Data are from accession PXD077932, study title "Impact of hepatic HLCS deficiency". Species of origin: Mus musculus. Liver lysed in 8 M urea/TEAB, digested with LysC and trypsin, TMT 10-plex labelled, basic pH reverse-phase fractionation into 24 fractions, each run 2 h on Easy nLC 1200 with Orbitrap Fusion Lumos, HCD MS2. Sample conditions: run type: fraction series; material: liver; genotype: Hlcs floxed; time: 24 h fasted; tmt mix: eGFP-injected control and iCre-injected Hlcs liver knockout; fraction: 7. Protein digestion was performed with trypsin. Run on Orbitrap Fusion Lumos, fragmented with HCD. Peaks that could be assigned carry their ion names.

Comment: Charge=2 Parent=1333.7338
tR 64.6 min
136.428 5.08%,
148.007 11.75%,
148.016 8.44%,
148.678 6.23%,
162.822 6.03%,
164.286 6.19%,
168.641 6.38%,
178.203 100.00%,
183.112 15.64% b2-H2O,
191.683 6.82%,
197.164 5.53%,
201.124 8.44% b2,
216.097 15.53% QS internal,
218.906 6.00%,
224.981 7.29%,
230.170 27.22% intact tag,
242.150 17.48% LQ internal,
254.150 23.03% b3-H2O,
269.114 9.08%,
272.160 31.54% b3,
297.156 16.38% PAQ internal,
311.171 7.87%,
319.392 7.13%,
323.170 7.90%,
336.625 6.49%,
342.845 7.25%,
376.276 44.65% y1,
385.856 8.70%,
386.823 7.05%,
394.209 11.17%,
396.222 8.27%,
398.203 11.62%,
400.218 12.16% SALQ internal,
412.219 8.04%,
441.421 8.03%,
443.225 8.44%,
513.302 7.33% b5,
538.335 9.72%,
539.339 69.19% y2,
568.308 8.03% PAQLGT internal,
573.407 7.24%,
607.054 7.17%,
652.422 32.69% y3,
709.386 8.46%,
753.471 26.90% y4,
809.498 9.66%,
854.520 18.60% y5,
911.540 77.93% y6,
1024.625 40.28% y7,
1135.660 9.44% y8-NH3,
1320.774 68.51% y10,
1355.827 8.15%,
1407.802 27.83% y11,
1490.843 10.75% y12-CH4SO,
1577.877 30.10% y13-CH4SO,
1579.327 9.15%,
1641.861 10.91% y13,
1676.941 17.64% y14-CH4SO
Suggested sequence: ISALQSAGVVVSM(+15.99)SPAQLGTTIYK(+229.16)
ID confidence: secure, 99%
Modified residues: oxidation on M13 and a TMT 6/10/11-plex tag on K24 | Elemental formula: C115[13C]4H201N28[15N]O37S | Calculated mass: 2665.4563 Da | Explained intensity: 65% | Bond coverage: 13 of 23 | Organism: Mus musculus | Precursor neutral mass: 2665.453 Da